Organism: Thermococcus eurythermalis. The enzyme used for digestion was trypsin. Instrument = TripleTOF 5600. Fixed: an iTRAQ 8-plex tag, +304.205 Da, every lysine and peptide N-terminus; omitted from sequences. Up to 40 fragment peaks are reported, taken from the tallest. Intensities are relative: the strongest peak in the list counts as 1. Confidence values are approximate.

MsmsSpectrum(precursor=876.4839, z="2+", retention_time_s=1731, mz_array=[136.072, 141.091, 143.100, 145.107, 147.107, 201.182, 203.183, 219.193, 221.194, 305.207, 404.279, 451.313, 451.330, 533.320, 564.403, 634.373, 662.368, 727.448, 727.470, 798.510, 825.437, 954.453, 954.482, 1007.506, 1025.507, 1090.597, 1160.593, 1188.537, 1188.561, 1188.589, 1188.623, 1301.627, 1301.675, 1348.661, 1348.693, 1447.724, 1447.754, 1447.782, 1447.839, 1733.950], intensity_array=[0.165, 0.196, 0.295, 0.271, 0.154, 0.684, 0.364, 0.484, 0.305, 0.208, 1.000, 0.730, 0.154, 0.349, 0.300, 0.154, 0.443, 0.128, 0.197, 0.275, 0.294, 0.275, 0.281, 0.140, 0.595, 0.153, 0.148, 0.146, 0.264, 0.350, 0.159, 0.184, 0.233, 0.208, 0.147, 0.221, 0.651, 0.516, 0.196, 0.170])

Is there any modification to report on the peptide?
No, there is none to report.

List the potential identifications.
VEEYEAYIK
Reliability: very high

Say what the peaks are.
b1 = 404.279; y1 = 451.313; b2 = 533.320; y2 = 564.403; a3 = 634.373; b3 = 662.368; y3 = 727.470; y4 = 798.510; b4 = 825.437; b5 = 954.482; b6-H2O = 1007.506; b6 = 1025.507; y6 = 1090.597; b7 = 1188.561; b8 = 1301.675; y8 = 1348.693

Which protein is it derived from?
NDP-sugar synthase (TEU_08870, A0A097QVD8), residues 356 to 364.

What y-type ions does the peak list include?
y1, y2, y3, y4, y6 and y8.

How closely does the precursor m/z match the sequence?
Calculated m/z 876.4874 implies an error of -4.0 ppm.

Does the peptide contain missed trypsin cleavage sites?
It has none.